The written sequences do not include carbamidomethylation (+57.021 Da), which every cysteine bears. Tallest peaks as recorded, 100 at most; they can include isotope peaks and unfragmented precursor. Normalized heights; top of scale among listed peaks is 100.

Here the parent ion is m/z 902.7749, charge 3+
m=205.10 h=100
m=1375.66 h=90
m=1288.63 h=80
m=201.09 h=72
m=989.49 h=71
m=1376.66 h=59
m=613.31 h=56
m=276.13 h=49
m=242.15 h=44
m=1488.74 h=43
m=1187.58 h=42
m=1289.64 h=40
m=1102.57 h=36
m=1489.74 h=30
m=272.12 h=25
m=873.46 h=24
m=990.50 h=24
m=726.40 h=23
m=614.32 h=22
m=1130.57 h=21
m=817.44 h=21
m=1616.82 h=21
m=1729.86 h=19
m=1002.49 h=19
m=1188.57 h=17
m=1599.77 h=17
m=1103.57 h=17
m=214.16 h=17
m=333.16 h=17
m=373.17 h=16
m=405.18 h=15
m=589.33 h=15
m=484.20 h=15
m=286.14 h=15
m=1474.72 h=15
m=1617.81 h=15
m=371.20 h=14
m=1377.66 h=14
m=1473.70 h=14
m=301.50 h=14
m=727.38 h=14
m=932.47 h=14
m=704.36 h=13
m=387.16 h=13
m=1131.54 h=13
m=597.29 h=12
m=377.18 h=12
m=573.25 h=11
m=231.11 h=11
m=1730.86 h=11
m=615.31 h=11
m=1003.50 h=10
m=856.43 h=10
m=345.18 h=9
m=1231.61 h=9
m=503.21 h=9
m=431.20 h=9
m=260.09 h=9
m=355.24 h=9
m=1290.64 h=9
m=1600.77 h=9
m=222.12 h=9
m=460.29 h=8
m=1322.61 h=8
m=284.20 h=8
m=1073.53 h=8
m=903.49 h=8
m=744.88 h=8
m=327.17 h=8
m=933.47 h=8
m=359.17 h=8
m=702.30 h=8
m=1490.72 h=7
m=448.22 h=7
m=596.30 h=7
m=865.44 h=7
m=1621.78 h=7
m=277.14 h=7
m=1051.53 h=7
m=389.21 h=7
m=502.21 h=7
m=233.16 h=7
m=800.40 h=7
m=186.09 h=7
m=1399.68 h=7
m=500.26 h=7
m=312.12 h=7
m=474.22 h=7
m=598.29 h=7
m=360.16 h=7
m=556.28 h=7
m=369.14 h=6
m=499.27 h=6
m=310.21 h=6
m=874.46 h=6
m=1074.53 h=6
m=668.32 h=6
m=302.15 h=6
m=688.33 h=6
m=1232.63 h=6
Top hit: GFAEAESDGIIQISTGGAEFLGGQHSK [99%]
Molecular formula: C117H180N32O42
Monoisotopic mass: 2705.2933 Da
From protein: Fructose-bisphosphate aldolase (fbaA, A0ABY6I8X1)
Taxon: Streptomyces peucetius
Measured neutral mass: 2705.303 Da
Identified fragments:
| m/z | ion |
|---|---|
| 186.09 | GQ internal |
| 201.09 | AE internal |
| 205.10 | b2 |
| 214.16 | IQ-CO internal |
| 242.15 | IQ internal |
| 260.09 | SDG internal |
| 272.12 | AEA internal |
| 276.13 | b3 |
| 277.14 | b3 isotope |
| 284.20 | GII internal |
| 286.14 | DGI internal |
| 355.24 | IIQ internal |
| 371.20 | y3 |
| 373.17 | SDGI internal |
| 377.18 | a4 |
| 387.16 | b4-H2O |
| 405.18 | b4 |
| 499.27 | y4 |
| 556.28 | y5 |
| 613.31 | y6 |
| 688.33 | y14++ |
| 726.40 | y7 |
| 744.88 | y15++ |
| 800.40 | y16-NH3++ |
| 856.43 | y8-NH3 |
| 865.44 | y17++ |
| 873.46 | y8 |
| 874.46 | y8 isotope |
| 1002.49 | y9 |
| 1003.50 | y9 isotope |
| 1051.53 | y21++ |
| 1073.53 | y10 |
| 1074.53 | y10 isotope |
| 1130.57 | y11 |
| 1187.58 | y12 |
| 1288.63 | y13 |
| 1289.64 | y13 isotope |
| 1290.64 | y13 2nd isotope |
| 1375.66 | y14 |
| 1376.66 | y14 isotope |
| 1377.66 | y14 2nd isotope |
| 1488.74 | y15 |
| 1489.74 | y15 isotope |
| 1599.77 | y16-NH3 |
| 1600.77 | y16-NH3 isotope |
| 1616.82 | y16 |
| 1617.81 | y16 isotope |
| 1729.86 | y17 |
| 1730.86 | y17 isotope |
Further peaks fit a co-eluting peptide: ALFGQGELGDLDEATLR [z=2] - y4 460.29, y5 589.33, y6 704.36, y7 817.44, y8 932.47, y9 989.49, y10 1102.57

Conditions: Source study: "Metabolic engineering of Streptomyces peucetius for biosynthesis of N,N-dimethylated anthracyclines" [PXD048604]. The origin of the sample is Streptomyces peucetius subsp. caesius. The enzyme used for digestion was trypsin. Acquisition details: instrument Q Exactive HF, fragmentation HCD.